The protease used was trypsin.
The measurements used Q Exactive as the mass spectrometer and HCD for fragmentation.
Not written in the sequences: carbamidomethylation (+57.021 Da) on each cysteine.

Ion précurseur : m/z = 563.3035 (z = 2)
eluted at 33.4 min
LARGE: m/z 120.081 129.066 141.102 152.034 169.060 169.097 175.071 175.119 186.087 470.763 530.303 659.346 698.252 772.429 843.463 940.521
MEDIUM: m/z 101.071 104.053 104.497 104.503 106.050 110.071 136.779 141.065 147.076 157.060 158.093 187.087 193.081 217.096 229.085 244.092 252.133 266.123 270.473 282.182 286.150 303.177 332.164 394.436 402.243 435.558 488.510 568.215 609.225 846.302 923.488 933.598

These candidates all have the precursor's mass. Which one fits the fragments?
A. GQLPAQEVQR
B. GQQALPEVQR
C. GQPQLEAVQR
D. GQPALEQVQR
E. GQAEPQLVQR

D. Matching the b and y ions to the spectrum gives 7 for A, 6 for B, 7 for C, 10 for D and 6 for E.

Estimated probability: 0.99
Ions assigned:
940.521,y(8)
169.097,internal PA
470.763,y(8)^2
169.060,b(2)-17
186.087,b(2)
772.429,y(6)
141.102,internal PA-28
843.463,y(7)
659.346,y(5)
530.303,y(4)
175.119,y(1)
282.182,internal PAL
303.177,y(2)
286.150,y(2)-17
402.243,y(3)
923.488,y(8)-17
158.093,a(2)
101.071,imm. Q